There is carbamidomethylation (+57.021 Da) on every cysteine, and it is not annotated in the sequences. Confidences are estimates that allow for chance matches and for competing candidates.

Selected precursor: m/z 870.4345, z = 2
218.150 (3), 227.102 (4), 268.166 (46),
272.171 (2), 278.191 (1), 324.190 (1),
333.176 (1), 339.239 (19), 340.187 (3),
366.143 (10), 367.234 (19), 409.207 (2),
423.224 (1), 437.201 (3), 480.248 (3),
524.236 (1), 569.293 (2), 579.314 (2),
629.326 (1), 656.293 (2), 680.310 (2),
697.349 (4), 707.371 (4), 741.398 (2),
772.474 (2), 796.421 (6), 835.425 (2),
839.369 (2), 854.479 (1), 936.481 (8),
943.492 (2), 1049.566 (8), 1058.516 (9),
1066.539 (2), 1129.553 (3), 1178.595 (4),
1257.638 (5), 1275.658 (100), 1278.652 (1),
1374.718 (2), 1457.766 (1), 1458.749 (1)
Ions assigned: y11+ 1275.658; b3-H3PO4+ 268.166; b4-H3PO4+ 367.234; b3+ 366.143; y8+ 936.481; y9+ 1049.566; y11-H2O+ 1257.638; y10+ 1178.595; PELTQQ internal 697.349; PE internal 227.102; y6+ 707.371; y2+ 218.150; PEL internal 340.187; y4+ 480.248; y7+ 835.425; y5+ 579.314; PELTQ internal 569.293; y12+ 1374.718; y13-H3PO4+ 1457.766; y11-H2O++ 629.326; y3+ 333.176
Best match: ALT(ph)VPELTQQVFDAK
Assignment confidence: secure
Other candidates: -
Elemental formula: C75H123N18O27P; Monoisotopic mass: 1738.8543 Da; Bond coverage: 11 of 14; Organism: Homo sapiens; Residues whose order the peaks leave open: A1-T3, A14-K15

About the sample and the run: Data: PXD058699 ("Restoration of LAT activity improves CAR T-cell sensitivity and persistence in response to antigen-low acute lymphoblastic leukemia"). The sample was obtained from Homo sapiens. The peptides result from digestion with trypsin. For these measurements the instrument was Q Exactive HF-X. The software merged each recognised isotope cluster into one peak at charge 1.